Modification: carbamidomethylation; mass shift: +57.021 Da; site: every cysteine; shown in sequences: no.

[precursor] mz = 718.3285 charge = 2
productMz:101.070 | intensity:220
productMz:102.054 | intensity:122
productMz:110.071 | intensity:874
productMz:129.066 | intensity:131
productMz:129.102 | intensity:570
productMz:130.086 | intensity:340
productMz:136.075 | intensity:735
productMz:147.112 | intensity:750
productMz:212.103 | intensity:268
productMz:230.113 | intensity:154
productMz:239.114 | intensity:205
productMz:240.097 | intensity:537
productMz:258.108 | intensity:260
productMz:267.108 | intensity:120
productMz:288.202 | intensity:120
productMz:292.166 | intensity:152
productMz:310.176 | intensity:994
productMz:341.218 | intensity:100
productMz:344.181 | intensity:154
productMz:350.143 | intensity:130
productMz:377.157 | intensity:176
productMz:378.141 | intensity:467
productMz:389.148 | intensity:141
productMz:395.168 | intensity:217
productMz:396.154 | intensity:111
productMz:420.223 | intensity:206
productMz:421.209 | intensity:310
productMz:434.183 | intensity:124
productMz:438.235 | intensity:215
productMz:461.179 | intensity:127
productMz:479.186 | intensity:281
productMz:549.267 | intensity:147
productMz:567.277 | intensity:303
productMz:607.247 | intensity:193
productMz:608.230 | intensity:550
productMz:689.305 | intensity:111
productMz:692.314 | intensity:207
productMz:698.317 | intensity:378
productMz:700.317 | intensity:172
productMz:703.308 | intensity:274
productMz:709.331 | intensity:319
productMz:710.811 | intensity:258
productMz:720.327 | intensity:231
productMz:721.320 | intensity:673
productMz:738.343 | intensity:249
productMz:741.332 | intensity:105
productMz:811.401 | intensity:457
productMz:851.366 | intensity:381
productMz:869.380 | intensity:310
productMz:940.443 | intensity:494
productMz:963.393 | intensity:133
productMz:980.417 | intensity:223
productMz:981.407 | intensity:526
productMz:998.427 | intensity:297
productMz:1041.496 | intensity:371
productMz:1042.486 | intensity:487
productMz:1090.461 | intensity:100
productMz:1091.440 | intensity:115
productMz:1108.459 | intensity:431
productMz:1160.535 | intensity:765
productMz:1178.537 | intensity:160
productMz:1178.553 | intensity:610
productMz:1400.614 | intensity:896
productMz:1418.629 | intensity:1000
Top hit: QEHTELMEQYK
P(correct): 0.99
Close rivals: none
PTMs: none | Chemical formula: C61H94N16O22S | Monoisotopic mass: 1434.6449 Da | Error: -1.7 ppm | Matched intensity: 76% | Bond coverage: 9 of 10 | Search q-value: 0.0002 | Precursor neutral mass: 1434.642 Da | Order taken from the database: Q1-E2
Marked peaks:
101.070,a1+
102.054,imm. E
110.071,imm. H
129.102,y1-H2O+
130.086,y1-NH3+
136.075,imm. Y
147.112,y1+
230.113,a2+
239.114,int HT
240.097,b2-H2O+
258.108,b2+
267.108,int EH
292.166,y2-H2O+
310.176,y2+
344.181,int TEL
377.157,b3-H2O+
378.141,b3-NH3+
389.148,int MEQ
395.168,b3+
420.223,y3-H2O+
421.209,y3-NH3+
438.235,y3+
479.186,b4-NH3+
549.267,y4-H2O+
567.277,y4+
607.247,b5-H2O+
608.230,b5-NH3+
698.317,y5+
709.331,prec-H2O++
720.327,b6-H2O+
721.320,b6-NH3+
738.343,b6+
811.401,y6+
851.366,b7-H2O+
869.380,b7+
940.443,y7+
980.417,b8-H2O+
981.407,b8-NH3+
998.427,b8+
1041.496,y8+
1108.459,b9-H2O+
1160.535,y9-H2O+
1178.553,y9+

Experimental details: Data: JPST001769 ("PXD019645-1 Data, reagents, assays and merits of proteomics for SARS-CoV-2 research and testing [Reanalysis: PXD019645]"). The digesting enzyme was trypsin. Tandem mass spectra were obtained on Orbitrap Fusion Lumos.